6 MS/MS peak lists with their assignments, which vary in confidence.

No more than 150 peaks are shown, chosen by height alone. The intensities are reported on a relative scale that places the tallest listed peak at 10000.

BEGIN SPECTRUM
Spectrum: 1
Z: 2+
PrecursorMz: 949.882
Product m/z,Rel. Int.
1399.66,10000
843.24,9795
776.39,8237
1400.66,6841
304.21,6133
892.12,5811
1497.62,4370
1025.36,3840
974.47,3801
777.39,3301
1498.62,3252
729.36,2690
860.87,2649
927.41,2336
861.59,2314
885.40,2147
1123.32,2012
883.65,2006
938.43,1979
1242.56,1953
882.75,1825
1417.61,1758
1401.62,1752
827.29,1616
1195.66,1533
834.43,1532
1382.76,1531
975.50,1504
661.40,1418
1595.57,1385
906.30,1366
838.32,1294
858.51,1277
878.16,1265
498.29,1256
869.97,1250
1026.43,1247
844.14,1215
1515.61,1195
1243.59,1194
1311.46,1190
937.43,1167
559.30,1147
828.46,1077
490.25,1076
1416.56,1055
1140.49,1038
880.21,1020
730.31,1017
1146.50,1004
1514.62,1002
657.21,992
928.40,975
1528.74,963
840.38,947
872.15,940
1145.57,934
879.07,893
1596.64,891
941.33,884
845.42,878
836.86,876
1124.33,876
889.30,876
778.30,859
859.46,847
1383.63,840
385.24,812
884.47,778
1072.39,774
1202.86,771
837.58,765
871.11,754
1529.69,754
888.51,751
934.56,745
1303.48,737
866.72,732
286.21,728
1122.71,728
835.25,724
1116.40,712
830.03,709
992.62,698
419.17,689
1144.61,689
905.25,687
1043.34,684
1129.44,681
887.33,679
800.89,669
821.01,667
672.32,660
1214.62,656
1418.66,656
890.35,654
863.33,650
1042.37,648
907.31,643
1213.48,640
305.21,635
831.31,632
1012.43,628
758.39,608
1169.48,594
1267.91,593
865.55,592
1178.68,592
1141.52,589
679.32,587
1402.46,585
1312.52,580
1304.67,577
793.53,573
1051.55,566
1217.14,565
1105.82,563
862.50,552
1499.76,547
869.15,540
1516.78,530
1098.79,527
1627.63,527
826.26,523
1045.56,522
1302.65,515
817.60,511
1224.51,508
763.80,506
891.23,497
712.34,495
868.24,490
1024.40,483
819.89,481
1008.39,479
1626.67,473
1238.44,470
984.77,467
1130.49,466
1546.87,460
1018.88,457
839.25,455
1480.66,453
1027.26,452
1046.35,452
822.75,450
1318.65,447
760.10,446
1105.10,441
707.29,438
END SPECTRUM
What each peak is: y2 304.21; y3 419.17; y4 490.25; y5 657.21; y7 827.29; y9 1123.32; y10 1238.44; y12 1514.62; b3 385.24; b4 498.29; b5 661.40; b6 776.39; b8 1072.39; b9 1129.44; b10 1242.56; b12 1480.66; b13 1595.57; y5-H3PO4 559.30; y6-H3PO4 672.32; y7-H3PO4 729.36; y9-H3PO4 1025.36; y10-H3PO4 1140.49; y11-H3PO4 1303.48; y12-H3PO4 1416.56; y13-H3PO4 1515.61; b7-H3PO4 845.42; b8-H3PO4 974.47; b10-H3PO4 1144.61; b10-H2O 1224.51; b13-H3PO4 1497.62; b14-H3PO4 1626.67; y7-H3PO4 iso1 730.31; b6 iso1 777.39; y7 iso1 828.46; b8-H3PO4 iso1 975.50; y9-H3PO4 iso1 1026.43; y9 iso1 1124.33; b9 iso1 1130.49; y10-H3PO4 iso1 1141.52; b10 iso1 1243.59; y11-H3PO4 iso1 1304.67; b13-H3PO4 iso1 1498.62; y13-H3PO4 iso1 1516.78; b14-H3PO4 iso1 1627.63
Candidate sequences:
1. REVLYDS[+79.9663]EGLS[+79.9663]ADER - very strong
Mods: phosphorylation on S7 and phosphorylation on S11 | Backbone bonds with an ion: 10 of 14 | From protein: Splicing factor, arginine/serine-rich 19 (Scaf1, Q5U4C3)

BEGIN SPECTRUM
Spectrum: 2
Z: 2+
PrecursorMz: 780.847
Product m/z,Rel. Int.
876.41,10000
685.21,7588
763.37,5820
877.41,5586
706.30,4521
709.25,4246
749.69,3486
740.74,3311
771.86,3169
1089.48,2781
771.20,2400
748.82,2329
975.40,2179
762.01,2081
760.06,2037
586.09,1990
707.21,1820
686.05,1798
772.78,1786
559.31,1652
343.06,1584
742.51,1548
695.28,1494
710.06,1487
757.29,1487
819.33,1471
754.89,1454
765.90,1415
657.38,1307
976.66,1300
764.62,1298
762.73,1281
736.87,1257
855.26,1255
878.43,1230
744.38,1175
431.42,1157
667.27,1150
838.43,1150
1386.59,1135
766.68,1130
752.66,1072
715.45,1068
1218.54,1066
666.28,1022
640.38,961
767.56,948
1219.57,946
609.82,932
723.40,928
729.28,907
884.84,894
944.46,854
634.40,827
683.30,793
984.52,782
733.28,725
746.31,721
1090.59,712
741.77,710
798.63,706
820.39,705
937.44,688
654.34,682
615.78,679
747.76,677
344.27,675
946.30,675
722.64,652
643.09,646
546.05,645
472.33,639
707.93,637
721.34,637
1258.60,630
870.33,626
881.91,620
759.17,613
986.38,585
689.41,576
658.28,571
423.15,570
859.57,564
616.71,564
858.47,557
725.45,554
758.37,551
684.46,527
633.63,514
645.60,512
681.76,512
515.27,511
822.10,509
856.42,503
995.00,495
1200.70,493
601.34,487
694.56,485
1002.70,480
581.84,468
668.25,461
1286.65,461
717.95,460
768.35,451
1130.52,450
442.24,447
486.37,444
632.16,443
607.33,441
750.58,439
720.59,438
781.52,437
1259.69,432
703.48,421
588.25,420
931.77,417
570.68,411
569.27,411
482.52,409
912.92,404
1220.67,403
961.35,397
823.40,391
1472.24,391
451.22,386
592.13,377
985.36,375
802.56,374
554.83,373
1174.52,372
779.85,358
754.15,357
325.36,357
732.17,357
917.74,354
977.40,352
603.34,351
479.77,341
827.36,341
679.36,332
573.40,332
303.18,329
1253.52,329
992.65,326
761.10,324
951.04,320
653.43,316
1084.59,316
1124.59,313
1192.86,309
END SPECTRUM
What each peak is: y2 303.18; y4 559.31; y5 706.30; y6 819.33; y7 876.41; y8 975.40; y9 1089.48; y10 1218.54; y10(2+) 609.82; b2 343.06; b4 586.09; b5 685.21; b7 855.26; b9 1130.52; b10 1258.60; b11 1386.59; b5-H2O 667.27; parent-H2O(2+) 771.86; b5 iso1 686.05; y5 iso1 707.21; y6 iso1 820.39; b7 iso1 856.42; y7 iso1 877.41; y9 iso1 1090.59; y10 iso1 1219.57; b10 iso1 1259.69
Candidate sequences:
1. VY[+79.9663]ENVGLM[+15.9949]QQQR - very strong
Mods: phosphorylation on Y2 and oxidation on M8 | Backbone bonds with an ion: 10 of 11 | From protein: Tyrosine-protein phosphatase non-receptor type 11 (Ptpn11, P35235)

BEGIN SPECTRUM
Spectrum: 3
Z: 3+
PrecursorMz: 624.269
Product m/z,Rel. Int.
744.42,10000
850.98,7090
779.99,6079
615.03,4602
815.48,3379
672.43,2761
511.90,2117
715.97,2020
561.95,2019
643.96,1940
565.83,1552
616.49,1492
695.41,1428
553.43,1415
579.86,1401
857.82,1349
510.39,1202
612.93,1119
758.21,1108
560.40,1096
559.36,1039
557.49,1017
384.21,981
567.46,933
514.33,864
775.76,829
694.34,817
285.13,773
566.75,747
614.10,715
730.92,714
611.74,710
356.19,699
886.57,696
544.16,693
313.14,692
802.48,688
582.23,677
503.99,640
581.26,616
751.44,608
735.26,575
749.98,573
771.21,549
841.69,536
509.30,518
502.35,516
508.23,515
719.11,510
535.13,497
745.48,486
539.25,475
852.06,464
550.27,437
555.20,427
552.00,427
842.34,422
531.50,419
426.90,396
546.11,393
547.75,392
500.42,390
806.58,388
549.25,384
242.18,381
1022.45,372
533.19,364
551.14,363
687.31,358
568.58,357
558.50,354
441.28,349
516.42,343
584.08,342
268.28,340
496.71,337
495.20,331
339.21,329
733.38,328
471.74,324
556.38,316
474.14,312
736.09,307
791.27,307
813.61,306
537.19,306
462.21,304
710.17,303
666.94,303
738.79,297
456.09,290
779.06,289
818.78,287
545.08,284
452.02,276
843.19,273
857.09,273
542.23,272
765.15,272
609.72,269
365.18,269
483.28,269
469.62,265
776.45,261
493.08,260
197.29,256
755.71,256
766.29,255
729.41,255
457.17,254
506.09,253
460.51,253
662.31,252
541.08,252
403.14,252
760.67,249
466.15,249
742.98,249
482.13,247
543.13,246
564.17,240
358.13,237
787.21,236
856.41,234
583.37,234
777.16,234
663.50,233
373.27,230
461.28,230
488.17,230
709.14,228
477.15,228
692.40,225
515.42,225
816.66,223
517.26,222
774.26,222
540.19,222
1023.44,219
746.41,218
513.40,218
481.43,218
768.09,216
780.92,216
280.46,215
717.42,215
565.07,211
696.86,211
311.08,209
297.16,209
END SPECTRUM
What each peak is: y5 581.26; y9 1022.45; y9(2+) 511.90; y11(2+) 643.96; y12(2+) 672.43; y13(2+) 715.97; y14(2+) 744.42; y15(2+) 779.99; y16(2+) 815.48; y17(2+) 850.98; b3 242.18; b4 313.14; b5 384.21; b6 441.28; b15(2+) 694.34; y14-H3PO4(2+) 695.41; b7-H2O 510.39; b13-H3PO4(2+) 553.43; y9 iso1 1023.44
Candidate sequences:
1. VAAAAGSGPS[+79.9663]PPC[+57.0215]SPGHDR - moderate
2. VAAAAGSGPSPPC[+57.0215]S[+79.9663]PGHDR - very weak
Localization is not certain.
From protein: Phosphatidylinositol 4-kinase type 2-alpha (Pi4k2a, Q2TBE6)

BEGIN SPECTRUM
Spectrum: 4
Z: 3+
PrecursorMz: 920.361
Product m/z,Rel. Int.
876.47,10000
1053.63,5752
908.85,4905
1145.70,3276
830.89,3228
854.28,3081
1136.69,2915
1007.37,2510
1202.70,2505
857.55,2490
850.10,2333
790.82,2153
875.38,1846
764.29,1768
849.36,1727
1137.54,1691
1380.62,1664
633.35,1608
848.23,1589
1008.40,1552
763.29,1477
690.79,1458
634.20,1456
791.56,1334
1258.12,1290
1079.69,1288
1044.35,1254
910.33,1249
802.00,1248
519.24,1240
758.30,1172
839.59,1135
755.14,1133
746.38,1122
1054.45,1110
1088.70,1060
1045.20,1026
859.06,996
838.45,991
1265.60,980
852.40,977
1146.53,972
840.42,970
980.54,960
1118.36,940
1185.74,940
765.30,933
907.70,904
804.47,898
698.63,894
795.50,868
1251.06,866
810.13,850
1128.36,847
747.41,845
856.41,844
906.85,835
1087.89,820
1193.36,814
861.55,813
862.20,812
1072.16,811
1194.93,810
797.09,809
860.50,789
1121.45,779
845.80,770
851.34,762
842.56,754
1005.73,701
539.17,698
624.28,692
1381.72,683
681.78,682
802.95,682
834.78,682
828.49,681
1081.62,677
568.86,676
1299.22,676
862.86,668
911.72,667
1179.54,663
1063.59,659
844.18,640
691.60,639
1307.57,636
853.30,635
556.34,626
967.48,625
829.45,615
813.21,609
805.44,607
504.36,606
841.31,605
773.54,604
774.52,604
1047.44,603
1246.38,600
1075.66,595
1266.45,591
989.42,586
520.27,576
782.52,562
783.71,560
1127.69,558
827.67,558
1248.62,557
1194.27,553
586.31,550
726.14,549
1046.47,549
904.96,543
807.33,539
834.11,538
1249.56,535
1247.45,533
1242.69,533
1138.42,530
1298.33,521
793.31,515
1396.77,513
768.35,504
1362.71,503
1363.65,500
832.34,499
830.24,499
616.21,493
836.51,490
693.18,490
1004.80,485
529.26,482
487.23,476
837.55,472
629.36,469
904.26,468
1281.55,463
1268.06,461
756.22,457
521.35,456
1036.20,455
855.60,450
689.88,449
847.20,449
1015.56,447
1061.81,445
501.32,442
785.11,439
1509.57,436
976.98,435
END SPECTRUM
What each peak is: y4 519.24; y6 763.29; y8 1007.37; y10 1265.60; y10(2+) 633.35; y11 1380.62; y12 1509.57; y12(2+) 755.14; y14(2+) 848.23; y18(2+) 1053.63; y20(2+) 1194.93; y21(2+) 1251.06; b5 487.23; b11 1179.54; y7-NH3 875.38; y9-H2O 1118.36; y20-H3PO4(2+) 1145.70; y22-H3PO4(3+) 830.89; b9-H3PO4 838.45; b13-H3PO4 1281.55; b20-H3PO4(2+) 1072.16; b23-H3PO4(2+) 1258.12; y6-NH3 or y12-H2O(2+) 746.38; b16(2+) or y23-H2O(3+) 876.47; y4 iso1 520.27; y8 iso1 1008.40; y10 iso1 1266.45; y11 iso1 1381.72
Candidate sequences:
1. NGSLDS[+79.9663]PGKQDAEDEEDEEDEKDK - strong
Mods: phosphorylation on S6 | Backbone bonds with an ion: 12 of 23 | From protein: Nuclear migration protein nudC (Nudc, O35685)

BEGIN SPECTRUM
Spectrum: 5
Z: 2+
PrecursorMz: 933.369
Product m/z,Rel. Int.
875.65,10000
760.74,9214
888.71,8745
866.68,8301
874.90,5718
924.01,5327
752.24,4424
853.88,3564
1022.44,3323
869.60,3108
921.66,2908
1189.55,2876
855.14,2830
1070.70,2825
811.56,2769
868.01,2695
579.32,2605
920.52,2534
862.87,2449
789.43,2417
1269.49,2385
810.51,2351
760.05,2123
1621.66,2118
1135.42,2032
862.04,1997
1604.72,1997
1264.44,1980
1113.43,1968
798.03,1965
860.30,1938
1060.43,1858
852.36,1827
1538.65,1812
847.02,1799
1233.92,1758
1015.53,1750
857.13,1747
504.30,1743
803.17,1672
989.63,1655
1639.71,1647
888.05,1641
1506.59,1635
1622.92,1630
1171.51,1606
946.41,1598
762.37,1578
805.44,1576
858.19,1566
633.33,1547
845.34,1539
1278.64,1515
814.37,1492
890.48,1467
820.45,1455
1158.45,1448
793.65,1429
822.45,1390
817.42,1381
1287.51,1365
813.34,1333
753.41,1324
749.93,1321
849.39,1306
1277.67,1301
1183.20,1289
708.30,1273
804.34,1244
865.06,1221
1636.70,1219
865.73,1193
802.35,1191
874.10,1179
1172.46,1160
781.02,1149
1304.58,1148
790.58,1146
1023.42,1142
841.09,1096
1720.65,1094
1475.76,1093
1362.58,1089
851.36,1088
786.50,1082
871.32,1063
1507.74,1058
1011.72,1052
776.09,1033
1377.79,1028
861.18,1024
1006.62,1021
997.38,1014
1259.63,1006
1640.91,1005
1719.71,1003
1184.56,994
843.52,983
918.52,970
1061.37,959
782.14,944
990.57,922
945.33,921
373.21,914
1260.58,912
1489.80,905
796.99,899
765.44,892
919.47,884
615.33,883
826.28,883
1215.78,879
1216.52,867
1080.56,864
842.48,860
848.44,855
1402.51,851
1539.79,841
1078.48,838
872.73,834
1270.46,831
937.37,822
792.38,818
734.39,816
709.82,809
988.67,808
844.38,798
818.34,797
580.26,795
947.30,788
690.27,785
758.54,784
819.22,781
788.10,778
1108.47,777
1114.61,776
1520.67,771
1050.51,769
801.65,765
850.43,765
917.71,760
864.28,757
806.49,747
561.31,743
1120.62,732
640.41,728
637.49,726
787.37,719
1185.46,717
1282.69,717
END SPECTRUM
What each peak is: y4 504.30; y5 633.33; y6 762.37; y9 1158.45; y10 1287.51; y11 1402.51; y13 1636.70; y14(2+) 869.60; b5 579.32; b6 708.30; b7 822.45; b8 937.37; b11 1362.58; b13 1604.72; b14 1719.71; y5-H2O 615.33; y8-H3PO4 946.41; y9-H3PO4 1060.43; y10-H3PO4 1189.55; y11-H3PO4 1304.58; y13-H3PO4 1538.65; y14-H3PO4 1639.71; b5-H2O 561.31; b6-H2O 690.27; b10-H3PO4 1135.42; b11-H3PO4 1264.44; b13-H3PO4 1506.59; b14-H3PO4 1621.66; parent-H2O(2+) 924.01; b5 iso1 580.26; y8-H3PO4 iso1 947.30; y9-H3PO4 iso1 1061.37; b13-H3PO4 iso1 1507.74; y13-H3PO4 iso1 1539.79; b14 iso1 1720.65
Candidate sequences:
1. KTSFDENDS[+79.9663]EELEDK - very strong
Mods: phosphorylation on S9 | Backbone bonds with an ion: 12 of 14 | From protein: Eukaryotic translation initiation factor 5B (Eif5b, Q05D44)

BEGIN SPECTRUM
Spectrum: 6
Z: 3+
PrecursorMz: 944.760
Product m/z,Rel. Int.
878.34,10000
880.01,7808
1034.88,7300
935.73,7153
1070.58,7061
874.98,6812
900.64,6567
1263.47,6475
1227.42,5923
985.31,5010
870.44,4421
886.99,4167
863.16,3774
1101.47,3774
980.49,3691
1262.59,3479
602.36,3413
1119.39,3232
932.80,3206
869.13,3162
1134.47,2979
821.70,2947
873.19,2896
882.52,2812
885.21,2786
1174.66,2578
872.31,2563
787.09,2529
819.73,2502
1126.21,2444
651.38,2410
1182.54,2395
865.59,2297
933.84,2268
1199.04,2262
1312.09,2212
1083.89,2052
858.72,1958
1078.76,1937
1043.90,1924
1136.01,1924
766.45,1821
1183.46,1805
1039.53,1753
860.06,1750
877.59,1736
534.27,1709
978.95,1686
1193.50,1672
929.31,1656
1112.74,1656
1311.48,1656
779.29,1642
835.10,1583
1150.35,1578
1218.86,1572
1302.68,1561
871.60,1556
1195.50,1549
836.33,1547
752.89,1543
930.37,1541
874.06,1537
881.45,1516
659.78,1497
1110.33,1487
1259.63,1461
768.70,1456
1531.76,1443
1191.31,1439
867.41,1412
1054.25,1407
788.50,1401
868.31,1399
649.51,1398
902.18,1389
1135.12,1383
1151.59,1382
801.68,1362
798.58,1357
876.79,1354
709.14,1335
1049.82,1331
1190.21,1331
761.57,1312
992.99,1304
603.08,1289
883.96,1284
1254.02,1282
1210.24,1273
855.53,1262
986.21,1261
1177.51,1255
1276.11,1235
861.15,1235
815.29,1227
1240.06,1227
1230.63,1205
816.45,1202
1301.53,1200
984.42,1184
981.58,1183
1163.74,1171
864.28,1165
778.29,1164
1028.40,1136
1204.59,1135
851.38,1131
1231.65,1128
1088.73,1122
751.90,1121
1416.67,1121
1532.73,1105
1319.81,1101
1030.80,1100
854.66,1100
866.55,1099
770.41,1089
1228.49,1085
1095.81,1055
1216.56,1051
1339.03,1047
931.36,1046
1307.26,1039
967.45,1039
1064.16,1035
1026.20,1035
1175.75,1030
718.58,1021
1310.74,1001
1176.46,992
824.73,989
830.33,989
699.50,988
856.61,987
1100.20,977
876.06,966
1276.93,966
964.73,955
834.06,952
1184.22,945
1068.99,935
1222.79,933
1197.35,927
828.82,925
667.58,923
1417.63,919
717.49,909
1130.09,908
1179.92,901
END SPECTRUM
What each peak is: y4 534.27; y6 778.29; y10 1301.53; y14(2+) 870.44; y16(2+) 984.42; y19(2+) 1119.39; y22(2+) 1276.11; y23(3+) 874.98; b9 865.59; b10 980.49; b12 1230.63; b24(3+) 886.99; y10-H3PO4(2+) 602.36; y23-H3PO4(2+) 1262.59; b21-H3PO4(2+) 1101.47; b13(2+) or y10(2+) 651.38; b18-H2O(2+) or y16-H3PO4(2+) 935.73; b14 or y11 1416.67; b9 iso1 866.55; b10 iso1 981.58; b12 iso1 1231.65
Candidate sequences:
1. PLAGQEAVVDLHADDSRIS[+79.9663]EDETER - strong
2. PLAGQEAVVDLHADDS[+79.9663]RISEDETER - very weak
Localization is not certain.
Mods: phosphorylation on S19 | Backbone bonds with an ion: 11 of 24 | From protein: Apoptotic chromatin condensation inducer in the nucleus (Acin1, Q9JIX8)

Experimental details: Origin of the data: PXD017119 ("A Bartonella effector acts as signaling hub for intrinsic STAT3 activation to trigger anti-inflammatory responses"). The sample was sourced from Mus musculus. Reduction/alkylation, Lys-C and trypsin digestion, C18 desalting, TiO2 phosphopeptide enrichment, LC-MS/MS on LTQ Orbitrap Elite. The peptides were measured on LTQ Orbitrap Elite. Fragment m/z values are accurate only to about 0.5.